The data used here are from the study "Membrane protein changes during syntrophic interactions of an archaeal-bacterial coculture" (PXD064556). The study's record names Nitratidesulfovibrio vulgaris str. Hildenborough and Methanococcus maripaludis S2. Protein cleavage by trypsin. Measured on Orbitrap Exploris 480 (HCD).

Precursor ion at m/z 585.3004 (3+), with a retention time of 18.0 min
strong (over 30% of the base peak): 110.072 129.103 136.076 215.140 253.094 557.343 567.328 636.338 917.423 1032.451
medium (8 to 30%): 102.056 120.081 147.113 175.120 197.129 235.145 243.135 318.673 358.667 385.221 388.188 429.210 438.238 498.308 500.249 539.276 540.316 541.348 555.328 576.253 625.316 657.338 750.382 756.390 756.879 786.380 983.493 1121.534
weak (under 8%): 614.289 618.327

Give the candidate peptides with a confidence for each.
1) ELYVKNEGANPTGSFK, 0.99

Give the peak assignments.
636.34 -> y6; 129.10 -> y1-18; 215.14 -> a2; 136.08 -> imm Y; 318.67 -> y6^2+; 750.38 -> y7; 243.14 -> b2; 438.24 -> y4; 147.11 -> y1; 625.32 -> y12^2+; 388.19 -> b3-18; 1121.53 -> y11; 120.08 -> imm F; 102.06 -> a1; 429.21 -> internal KNEG; 618.33 -> y6-18
Likely co-fragmented peptide: HDMEAFYTR/2 at m/z 585.26, with 175.12 -> y1; 253.09 -> b2; 657.34 -> y5; 786.38 -> y6; 917.42 -> y7; 1032.45 -> y8